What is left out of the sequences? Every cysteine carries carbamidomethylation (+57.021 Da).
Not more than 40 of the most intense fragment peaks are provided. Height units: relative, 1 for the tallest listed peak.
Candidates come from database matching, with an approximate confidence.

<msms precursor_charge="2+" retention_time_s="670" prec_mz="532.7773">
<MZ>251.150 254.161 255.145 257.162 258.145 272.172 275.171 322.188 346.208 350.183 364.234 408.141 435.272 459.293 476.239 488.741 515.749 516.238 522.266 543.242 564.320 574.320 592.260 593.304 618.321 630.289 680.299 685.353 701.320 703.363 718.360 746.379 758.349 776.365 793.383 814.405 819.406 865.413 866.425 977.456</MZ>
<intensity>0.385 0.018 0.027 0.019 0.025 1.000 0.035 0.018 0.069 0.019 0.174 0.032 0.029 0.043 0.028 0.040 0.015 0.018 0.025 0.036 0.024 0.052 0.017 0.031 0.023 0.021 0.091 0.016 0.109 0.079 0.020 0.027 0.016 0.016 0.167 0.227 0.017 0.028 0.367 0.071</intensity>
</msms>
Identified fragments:
b2: 251.150
y2-H2O: 254.161
y2-NH3: 255.145
y2: 272.172
HLA internal: 322.188
b3: 364.234
b4: 435.272
y8^2: 476.239
y5: 630.289
y6: 701.320
b7-NH3: 776.365
b7: 793.383
y7: 814.405
Peptide matches: {"LHLAENDPR": "very high"}
Chemical formula: C45H73N15O15
Theoretical neutral mass: 1063.5411 Da
Precursor mass error: -0.9 ppm
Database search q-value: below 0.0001
Source protein: NADH-quinone oxidoreductase subunit C (nuoC, A0A4Y6CT84)
Protein positions: 59-67
Species: Myxococcus xanthus
Apparently also in the isolation window: AQYEDIAQK, 2+, precursor 533.26. Ions: y2 275.171, y3 346.208, y4 459.293, y5 574.320, y6 703.363, y7 866.425

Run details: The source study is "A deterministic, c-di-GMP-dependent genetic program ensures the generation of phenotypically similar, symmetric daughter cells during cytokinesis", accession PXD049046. Organism of origin: Myxococcus xanthus. Conditions of this sample: material: cells; treatment: biotin 100 µM and cephalexin 35 µg/ml; time: 4 h; medium: 1% CTT liquid medium; extract: streptavidin enrichment of biotinylated proteins, on-bead tryptic digest. Protease used: trypsin. Mass spectrometer: Orbitrap Exploris 480. Fragmentation method: HCD.